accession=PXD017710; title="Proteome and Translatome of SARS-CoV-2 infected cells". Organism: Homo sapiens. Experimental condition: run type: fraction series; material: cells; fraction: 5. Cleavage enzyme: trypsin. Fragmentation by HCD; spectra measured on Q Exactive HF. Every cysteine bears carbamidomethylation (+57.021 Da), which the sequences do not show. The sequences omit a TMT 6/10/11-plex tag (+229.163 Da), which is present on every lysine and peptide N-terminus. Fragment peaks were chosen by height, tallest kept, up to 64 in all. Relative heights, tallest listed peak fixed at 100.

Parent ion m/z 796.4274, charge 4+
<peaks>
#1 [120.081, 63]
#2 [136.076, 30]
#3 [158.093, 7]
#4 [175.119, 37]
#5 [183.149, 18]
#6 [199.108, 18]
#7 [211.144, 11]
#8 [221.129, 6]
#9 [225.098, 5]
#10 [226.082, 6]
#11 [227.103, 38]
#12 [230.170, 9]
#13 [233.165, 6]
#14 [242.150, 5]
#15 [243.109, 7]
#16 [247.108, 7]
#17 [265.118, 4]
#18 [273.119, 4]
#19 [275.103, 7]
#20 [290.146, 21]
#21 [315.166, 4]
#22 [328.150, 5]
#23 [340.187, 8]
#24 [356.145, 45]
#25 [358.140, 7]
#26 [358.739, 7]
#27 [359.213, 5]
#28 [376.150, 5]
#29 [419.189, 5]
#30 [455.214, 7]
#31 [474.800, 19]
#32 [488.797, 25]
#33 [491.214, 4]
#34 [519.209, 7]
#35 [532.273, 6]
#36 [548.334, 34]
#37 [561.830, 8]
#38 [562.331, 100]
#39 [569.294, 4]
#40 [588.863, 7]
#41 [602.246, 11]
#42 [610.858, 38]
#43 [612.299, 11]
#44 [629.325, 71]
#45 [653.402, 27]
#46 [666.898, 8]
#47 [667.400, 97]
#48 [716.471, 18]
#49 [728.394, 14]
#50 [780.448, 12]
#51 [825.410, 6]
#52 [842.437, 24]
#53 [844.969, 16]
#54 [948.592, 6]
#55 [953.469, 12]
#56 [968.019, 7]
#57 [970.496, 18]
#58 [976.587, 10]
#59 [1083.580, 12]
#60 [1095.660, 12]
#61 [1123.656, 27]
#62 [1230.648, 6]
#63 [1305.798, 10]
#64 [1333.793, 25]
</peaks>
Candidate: EKPYFPIPEEYTFIQNVPLEDR, probability 0.99
Mods: only the fixed ones; Calculated monoisotopic mass: 3181.6741 Da; Precursor mass error: +2.0 ppm; Protein: Heterogeneous nuclear ribonucleoprotein U (HNRNPU, Q00839); Position in protein: 463-484; Measured neutral mass: 3181.680 Da; Residues the ladder does not order: P3-Y4, P8-E9, Y11-T12
Fragment matches: 175.119 (y1), 290.146 (y2), 419.189 (y3), 532.273 (y4), 629.325 (y5), 315.166 (y5^2), 728.394 (y6), 842.437 (y7), 970.496 (y8), 1083.580 (y9), 1230.648 (y10), 359.213 (b1), 716.471 (b2), 358.739 (b2^2), 976.587 (b4), 488.797 (b4^2), 1123.656 (b5), 562.331 (b5^2), 610.858 (b6^2), 1333.793 (b7), 667.400 (b7^2), 780.448 (b9^2), 844.969 (b10^2), 158.093 (y1-NH3), 273.119 (y2-NH3), 612.299 (y5-NH3), 825.410 (y7-NH3), 953.469 (y8-NH3), 968.019 (b12-H2O^2), 948.592 (a4), 1095.660 (a5), 1305.798 (a7), 183.149 (int(PI-CO)), 199.108 (int(PE-CO)), 211.144 (int(PI)), 227.103 (int(PE)), 242.150 (int(IQ)), 243.109 (int(QN)), 247.108 (int(YT-H2O)), 265.118 (int(YT)), 340.187 (int(IPE)), 356.145 (int(PEE)), 455.214 (int(PLED)), 519.209 (int(PEEY)), 120.081 (imm. F), 136.076 (imm. Y), 230.170 (cleaved tag)